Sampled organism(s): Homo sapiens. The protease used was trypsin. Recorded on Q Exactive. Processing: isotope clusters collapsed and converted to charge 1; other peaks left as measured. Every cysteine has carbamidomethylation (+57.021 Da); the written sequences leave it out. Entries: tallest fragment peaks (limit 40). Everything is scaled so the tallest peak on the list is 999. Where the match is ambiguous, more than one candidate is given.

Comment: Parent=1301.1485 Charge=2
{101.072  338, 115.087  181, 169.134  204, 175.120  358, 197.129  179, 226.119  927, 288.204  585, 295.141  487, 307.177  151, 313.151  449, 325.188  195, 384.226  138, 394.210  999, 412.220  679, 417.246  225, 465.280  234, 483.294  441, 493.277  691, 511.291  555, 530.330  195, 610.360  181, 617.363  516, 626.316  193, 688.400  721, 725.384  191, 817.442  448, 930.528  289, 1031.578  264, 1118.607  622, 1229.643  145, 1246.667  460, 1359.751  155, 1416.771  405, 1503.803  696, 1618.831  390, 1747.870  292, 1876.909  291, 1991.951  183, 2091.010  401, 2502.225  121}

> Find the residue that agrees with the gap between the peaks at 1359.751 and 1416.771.
Gap: 57.020 | Match: glycine (G) | Residue mass: 57.021

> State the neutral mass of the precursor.
(m/z − 1.00728) × 2 = 2600.282 Da.

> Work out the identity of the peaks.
[(175.12, "y1"), (288.20, "y2"), (417.25, "y3"), (530.33, "y4"), (617.36, "y5"), (688.40, "y6"), (817.44, "y7"), (930.53, "y8"), (1031.58, "y9"), (1118.61, "y10"), (1246.67, "y11"), (1359.75, "y12"), (1416.77, "y13"), (1503.80, "y14"), (1618.83, "y15"), (1747.87, "y16"), (1876.91, "y17"), (1991.95, "y18"), (2091.01, "y19"), (2502.23, "y23"), (197.13, "b2"), (325.19, "b3"), (412.22, "b4"), (511.29, "b5"), (610.36, "b6"), (725.38, "b7"), (1229.64, "y11-NH3"), (307.18, "b3-H2O"), (394.21, "b4-H2O"), (493.28, "b5-H2O"), (169.13, "a2"), (384.23, "a4"), (483.29, "a5"), (226.12, "int. PQ"), (295.14, "int. PQS-H2O"), (313.15, "int. PQS"), (626.32, "int. PQSVVD"), (101.07, "imm. Q")]

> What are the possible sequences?
VPQSVVDEEDSGLQSTLEASLELR [very strong]

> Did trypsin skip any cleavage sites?
No missed sites.

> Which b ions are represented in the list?
b2, b3, b4, b5, b6 and b7.

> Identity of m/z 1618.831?
m/z 1618.831: y15, the last 15 residues (DSGLQSTLEASLELR), charge 1+.